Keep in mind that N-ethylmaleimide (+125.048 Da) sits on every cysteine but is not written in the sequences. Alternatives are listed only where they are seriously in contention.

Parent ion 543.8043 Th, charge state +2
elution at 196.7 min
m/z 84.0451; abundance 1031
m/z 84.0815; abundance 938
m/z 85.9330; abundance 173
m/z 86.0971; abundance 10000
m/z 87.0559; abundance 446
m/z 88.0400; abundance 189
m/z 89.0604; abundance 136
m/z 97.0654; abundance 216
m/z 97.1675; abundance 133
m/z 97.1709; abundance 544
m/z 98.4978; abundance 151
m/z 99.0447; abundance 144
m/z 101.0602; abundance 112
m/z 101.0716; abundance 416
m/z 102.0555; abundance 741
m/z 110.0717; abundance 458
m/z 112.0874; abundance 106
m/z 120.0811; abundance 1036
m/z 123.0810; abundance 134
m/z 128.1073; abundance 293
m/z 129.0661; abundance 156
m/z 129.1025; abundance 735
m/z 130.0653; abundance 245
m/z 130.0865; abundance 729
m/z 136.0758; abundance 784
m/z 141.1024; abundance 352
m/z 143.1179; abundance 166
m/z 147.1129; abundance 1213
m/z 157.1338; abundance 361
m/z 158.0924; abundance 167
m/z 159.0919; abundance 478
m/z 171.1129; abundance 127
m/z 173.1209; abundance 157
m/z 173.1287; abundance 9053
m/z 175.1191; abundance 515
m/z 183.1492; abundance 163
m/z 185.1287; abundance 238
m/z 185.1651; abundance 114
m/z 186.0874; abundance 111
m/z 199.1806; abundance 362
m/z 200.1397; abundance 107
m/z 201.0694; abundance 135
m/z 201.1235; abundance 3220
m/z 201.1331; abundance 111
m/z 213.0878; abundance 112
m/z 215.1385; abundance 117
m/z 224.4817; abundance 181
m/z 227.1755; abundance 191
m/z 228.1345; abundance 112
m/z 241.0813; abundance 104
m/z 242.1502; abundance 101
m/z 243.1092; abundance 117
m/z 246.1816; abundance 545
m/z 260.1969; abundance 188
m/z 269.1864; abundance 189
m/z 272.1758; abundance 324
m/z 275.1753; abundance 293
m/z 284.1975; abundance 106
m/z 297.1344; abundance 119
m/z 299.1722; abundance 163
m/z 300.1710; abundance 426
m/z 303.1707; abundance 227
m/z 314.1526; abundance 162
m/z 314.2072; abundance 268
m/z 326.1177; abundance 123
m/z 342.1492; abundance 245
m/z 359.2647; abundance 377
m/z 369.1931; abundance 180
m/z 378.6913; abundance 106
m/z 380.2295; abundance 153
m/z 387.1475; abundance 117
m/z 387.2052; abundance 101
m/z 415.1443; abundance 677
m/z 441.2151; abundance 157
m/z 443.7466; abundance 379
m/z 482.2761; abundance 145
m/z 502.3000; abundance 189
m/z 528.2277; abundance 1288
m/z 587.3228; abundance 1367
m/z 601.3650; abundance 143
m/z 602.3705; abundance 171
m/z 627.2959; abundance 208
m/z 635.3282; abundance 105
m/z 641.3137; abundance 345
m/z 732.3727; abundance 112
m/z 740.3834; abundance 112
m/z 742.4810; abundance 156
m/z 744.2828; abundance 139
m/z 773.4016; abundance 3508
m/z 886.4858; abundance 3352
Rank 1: SLIWCIVK
Assignment confidence: 0.99
Formula: C52H83N11O12S
Calculated monoisotopic mass: 1085.5943 Da
Precursor error: -0.3 ppm
Bonds covered: 6 of 7
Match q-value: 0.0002
Neutral mass: 1085.594 Da
Ion assignments: 147.1129 y(1), 246.1816 y(2), 359.2647 y(3), 587.3228 y(4), 773.4016 y(5), 387.2052 y(5)^2, 886.4858 y(6), 443.7466 y(6)^2, 201.1235 b(2), 314.2072 b(3), 129.1025 y(1)-H2O, 130.0865 y(1)-NH3, 378.6913 y(5)-NH3^2, 482.2761 b(4)-H2O, 173.1287 a(2), 199.1806 int. LI-CO, 227.1755 int. LI, 272.1758 int. IW-CO, 300.1710 int. IW, 314.1526 int. CI-CO, 342.1492 int. CI, 387.1475 int. WC-CO, 415.1443 int. WC, 441.2151 int. CIV, 528.2277 int. IWC, 627.2959 int. WCIV, 641.3137 int. LIWC, 84.0815 immonium K-NH3, 86.0971 immonium L/I, 159.0919 immonium W

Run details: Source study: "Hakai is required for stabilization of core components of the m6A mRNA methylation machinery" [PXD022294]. Taxon: Drosophila melanogaster. Recorded for this sample: strain: S2R+; material: cells; genotype: control knockdown (lacZ dsRNA). The peptides come from proteins digested with trypsin. Run on Q Exactive Plus, fragmented with HCD.